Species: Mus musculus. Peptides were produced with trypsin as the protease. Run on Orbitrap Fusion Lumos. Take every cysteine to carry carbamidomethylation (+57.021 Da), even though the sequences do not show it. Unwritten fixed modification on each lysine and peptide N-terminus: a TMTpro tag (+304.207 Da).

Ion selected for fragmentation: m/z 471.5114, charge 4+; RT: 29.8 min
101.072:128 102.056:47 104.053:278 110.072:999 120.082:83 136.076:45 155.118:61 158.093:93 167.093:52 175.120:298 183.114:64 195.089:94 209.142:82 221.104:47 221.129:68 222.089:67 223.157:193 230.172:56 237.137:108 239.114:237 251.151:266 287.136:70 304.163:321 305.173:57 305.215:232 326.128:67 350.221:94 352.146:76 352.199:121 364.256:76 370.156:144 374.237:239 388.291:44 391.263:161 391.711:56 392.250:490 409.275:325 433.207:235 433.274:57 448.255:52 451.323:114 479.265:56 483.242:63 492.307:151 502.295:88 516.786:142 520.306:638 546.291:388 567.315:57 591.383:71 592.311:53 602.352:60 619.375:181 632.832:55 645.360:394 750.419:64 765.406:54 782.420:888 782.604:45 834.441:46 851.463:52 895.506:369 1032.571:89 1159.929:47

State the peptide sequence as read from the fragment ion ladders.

Charge 4+ and m/z 471.5114 put the neutral mass of the precursor at 1882.016 Da.

y series read C-terminus first; origin at water plus a proton (19.018):
y1 175.120: +156.102 = R
y2 304.163: +129.043 = E
y3 433.207: +129.044 = E
y4 546.291: +113.084 = L/I
y5 645.360: +99.069 = V
y6 782.420: +137.060 = H
y7 895.506: +113.086 = L/I
y8 1032.571: +137.065 = H
Delta mass, final y ion to intact peptide (MH+): 850.45 = an open gap

Starting from a proton (1.007), the b series reads from the N-terminus:
b1 392.250: +391.243 = S with the terminal +304.21
b2 520.306: +128.056 = Q
b3 619.375: +99.069 = V
b4 750.419: +131.044 = M
b5 851.463: +101.044 = T

The peptide in the match is SQVMTHLHVIEER, at 1882.006 Da by calculation. The steps do not tell L from I, so the letters chosen there are not shown by the ladders.

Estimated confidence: firm, 99%
Peak annotations: immonium Q = 101.072 | immonium E = 102.056 | immonium M = 104.053 | immonium H = 110.072 | y1-NH3+ = 158.093 | y1+ = 175.120 | int. HV-CO = 209.142 | int. TH-H2O = 221.104 | int. HL-CO = 223.157 | int. HV = 237.137 | int. TH = 239.114 | int. HL = 251.151 | y2-NH3+ = 287.136 | y2+ = 304.163 | intact tag = 305.215 | int. LHV = 350.221 | int. MTH-H2O = 352.146 | int. THL = 352.199 | a1+ = 364.256 | int. MTH = 370.156 | y6++ = 391.711 | b1+ = 392.250 | y3+ = 433.207 | y7++ = 448.255 | int. HVIE = 479.265 | int. MTHL = 483.242 | a2+ = 492.307 | b2-H2O+ = 502.295 | y8++ = 516.786 | b2+ = 520.306 | y4+ = 546.291 | y9++ = 567.315 | a3+ = 591.383 | b3-NH3+ = 602.352 | b3+ = 619.375 | y10++ = 632.832 | y5+ = 645.360 | b4+ = 750.419 | y6+ = 782.420 | b5-NH3+ = 834.441 | b5+ = 851.463 | y7+ = 895.506 | y8+ = 1032.571